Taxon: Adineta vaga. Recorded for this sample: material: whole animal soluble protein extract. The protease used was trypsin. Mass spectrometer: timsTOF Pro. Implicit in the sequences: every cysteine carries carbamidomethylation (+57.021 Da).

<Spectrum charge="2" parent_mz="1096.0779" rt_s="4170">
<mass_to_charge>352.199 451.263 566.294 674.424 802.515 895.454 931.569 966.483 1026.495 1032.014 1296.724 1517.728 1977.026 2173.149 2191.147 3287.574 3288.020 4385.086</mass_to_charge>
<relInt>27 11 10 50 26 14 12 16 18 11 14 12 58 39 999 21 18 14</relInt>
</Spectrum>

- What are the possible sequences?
  TLHVDDTIMYAEKPGFLLK
How sure: 99%
Competing matches: none

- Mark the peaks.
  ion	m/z
precursor	2191.147
y17	1977.026
y6	674.424
b3	352.199
y7	802.515
b9	1026.495
b17 2+	966.483
y11	1296.724
b8	895.454
b13	1517.728
y8	931.569
b4	451.263
b5	566.294

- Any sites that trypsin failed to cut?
  No missed cleavages.

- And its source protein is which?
  Metallo-beta-lactamase domain-containing protein (BJG266_LOCUS22461, A0A815Q5Z1, Adineta steineri), residues 193 to 211 (shared; other genes: 7).

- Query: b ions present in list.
  b3, b4, b5, b8, b9, b13 and b17.

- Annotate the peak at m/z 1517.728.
  m/z 1517.728 is assigned as b13, that is, the first 13 residues (TLHVDDTIMYAEK), charge 1+.